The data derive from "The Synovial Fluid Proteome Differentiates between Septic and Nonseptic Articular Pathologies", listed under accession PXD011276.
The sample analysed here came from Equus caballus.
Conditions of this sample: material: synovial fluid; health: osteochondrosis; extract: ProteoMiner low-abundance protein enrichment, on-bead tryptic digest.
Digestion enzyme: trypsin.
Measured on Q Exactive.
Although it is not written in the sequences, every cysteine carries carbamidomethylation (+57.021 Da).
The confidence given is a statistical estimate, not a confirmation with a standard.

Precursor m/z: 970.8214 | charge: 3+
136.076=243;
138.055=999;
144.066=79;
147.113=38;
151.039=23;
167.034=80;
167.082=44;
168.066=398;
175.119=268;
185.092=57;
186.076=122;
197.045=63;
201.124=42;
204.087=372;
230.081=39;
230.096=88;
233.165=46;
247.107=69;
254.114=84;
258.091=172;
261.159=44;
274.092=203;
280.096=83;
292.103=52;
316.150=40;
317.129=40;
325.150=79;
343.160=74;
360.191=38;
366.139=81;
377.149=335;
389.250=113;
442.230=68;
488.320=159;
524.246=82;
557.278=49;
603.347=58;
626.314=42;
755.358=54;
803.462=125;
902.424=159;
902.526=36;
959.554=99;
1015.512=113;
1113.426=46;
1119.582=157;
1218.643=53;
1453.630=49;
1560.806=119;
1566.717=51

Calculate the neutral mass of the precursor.
Neutral mass: 2909.442 Da; formula: (m/z − 1.00728) × 3.

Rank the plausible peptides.
GPDKDIEFIYTAPSSAVCGVSLDVGGKK (near certain, 99%)

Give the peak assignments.
136.076,Imm-Y
147.113,y1
316.150,int. SLD
317.129,int. VCG
343.160,int. APSS
389.250,y4
442.230,int. PSSAV
488.320,y5
603.347,y6
626.314,b6
755.358,b7
803.462,y8
902.424,b8
902.526,y9
959.554,y10
1015.512,b9
1119.582,y11
1218.643,y12
1560.806,y16

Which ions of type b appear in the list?
b6, b7, b8 and b9.

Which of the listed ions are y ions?
y1, y4, y5, y6, y8, y9, y10, y11, y12 and y16.

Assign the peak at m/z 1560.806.
The m/z 1560.806 peak is y16, meaning the last 16 residues (PSSAVCGVSLDVGGKK), charge 1+.

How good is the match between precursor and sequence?
Since the calculated m/z is 970.8233, the error works out to -2.0 ppm.